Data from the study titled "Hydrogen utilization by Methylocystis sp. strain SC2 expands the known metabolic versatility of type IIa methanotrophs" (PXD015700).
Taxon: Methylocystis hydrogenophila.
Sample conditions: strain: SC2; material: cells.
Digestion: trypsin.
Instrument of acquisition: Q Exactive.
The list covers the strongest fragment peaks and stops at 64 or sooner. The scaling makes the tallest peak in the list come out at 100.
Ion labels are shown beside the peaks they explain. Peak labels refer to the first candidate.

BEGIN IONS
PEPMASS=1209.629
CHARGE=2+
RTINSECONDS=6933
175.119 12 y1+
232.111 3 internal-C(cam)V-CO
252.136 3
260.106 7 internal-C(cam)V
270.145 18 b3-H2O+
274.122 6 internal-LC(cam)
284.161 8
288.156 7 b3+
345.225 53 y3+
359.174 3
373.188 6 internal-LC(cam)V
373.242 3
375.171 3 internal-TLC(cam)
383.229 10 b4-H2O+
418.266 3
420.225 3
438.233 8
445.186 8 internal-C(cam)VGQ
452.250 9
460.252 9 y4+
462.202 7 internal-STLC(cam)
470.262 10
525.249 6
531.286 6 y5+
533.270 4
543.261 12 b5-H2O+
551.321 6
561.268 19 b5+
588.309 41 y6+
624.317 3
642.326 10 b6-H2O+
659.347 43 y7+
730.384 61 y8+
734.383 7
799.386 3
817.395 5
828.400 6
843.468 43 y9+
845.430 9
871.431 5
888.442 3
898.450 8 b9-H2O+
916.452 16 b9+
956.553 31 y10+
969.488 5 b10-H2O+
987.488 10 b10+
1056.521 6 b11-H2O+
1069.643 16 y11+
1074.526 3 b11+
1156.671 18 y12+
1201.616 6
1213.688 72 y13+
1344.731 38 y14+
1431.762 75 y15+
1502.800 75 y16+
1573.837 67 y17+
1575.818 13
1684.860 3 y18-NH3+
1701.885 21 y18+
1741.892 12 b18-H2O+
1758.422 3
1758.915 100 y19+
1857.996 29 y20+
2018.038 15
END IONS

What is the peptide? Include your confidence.
VSTLC(cam)VGQAASMGSLLLAAGADGLR (firm)

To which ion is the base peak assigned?
m/z 1758.915: y19+, the last 19 residues (GQAASMGSLLLAAGADGLR), charge 1+.

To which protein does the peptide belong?
ATP-dependent Clp protease proteolytic subunit (clpP, A0ABX6EFE0, Methylocystis rosea), residues 97 to 121.